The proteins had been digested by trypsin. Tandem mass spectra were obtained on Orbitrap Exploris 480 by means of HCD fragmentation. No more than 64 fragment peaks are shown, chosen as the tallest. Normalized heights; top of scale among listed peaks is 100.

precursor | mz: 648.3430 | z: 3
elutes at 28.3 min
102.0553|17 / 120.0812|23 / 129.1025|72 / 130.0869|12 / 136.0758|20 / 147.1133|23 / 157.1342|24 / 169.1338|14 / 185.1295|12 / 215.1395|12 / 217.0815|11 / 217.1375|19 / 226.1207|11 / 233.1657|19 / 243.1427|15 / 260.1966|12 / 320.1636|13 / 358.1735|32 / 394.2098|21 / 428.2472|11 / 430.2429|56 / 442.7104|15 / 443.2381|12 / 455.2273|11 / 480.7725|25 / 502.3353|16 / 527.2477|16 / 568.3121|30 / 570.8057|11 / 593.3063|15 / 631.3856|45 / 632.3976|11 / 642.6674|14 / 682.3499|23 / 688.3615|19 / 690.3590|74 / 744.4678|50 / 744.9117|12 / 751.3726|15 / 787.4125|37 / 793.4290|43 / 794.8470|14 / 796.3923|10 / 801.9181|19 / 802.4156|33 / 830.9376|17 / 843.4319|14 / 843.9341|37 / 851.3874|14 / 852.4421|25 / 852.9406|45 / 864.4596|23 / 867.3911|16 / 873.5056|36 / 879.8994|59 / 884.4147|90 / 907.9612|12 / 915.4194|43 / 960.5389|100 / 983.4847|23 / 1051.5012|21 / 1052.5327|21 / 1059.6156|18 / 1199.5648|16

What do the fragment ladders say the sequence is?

With a charge of 3+, the precursor at m/z 648.3430 amounts to 1942.007 Da as a neutral molecule.

Starting from water plus a proton (19.018), the y series reads from the C-terminus:
y1 147.1133: +128.0955 = K
y2 260.1966: +113.0833 = L/I
y4 502.3353: +242.1387 = possibly E + L/I, or K + N (order not shown)
y5 631.3856: +129.0503 = E
y6 744.4678: +113.0822 = L/I
y7 873.5056: +129.0378 = E
y8 960.5389: +87.0333 = S
y9 1059.6156: +99.0767 = V
MH+ minus the last y ion: 883.40 = an unassigned stretch

b series read N-terminus first; origin at a proton (1.007):
b2 243.1427: +242.1354 = possibly E + L/I, or K + N (order not shown)
b3 358.1735: +115.0308 = D
b4 455.2273: +97.0538 = P
b5 568.3121: +113.0848 = L/I
b6 682.3499: +114.0378 = N
b8 884.4147: +202.0648 = possibly A + M, or C + V, or D + S (order not shown)
b9 983.4847: +99.0700 = V
b11 1199.5648: +216.0801 = possibly C + L/I, or D + T, or E + S (order not shown)

What the steps support is (242.1354 Da)DPLN(202.0648 Da)VSELE(242.1387 Da)LK; they leave the rest open. Each L may be isoleucine.

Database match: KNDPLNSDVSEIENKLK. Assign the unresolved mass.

242.1354 Da is KN, whose residues add up to 242.138.
202.0648 Da is SD, whose residues add up to 202.059.
242.1387 Da is NK, whose residues add up to 242.138.
Total: 1942.001 Da calculated, 1942.007 Da from the precursor.

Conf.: 99%
Marked peaks: y1 (147.1133) | y2 (260.1966) | y4 (502.3353) | y5 (631.3856) | y6 (744.4678) | y7 (873.5056) | y8 (960.5389) | y8(2+) (480.7725) | y9 (1059.6156) | y12(2+) (688.3615) | y13(2+) (744.9117) | y14(2+) (793.4290) | y16(2+) (907.9612) | b2 (243.1427) | b3 (358.1735) | b4 (455.2273) | b5 (568.3121) | b6 (682.3499) | b8 (884.4147) | b8(2+) (442.7104) | b9 (983.4847) | b11 (1199.5648) | y1-H2O (129.1025) | y1-NH3 (130.0869) | y7-H2O(2+) (428.2472) | b2-NH3 (226.1207) | b7-H2O (751.3726) | b8-NH3 (867.3911) | b10-NH3(2+) (527.2477) | prec-NH3(3+) (642.6674) | internal SE (217.0815) | imm E (102.0553)
Looks chimeric with: FLDDEKRPPYIIDTPPPYPTGR [z=4] - y4 (430.2429) | y5 (593.3063) | y6 (690.3590) | y7 (787.4125)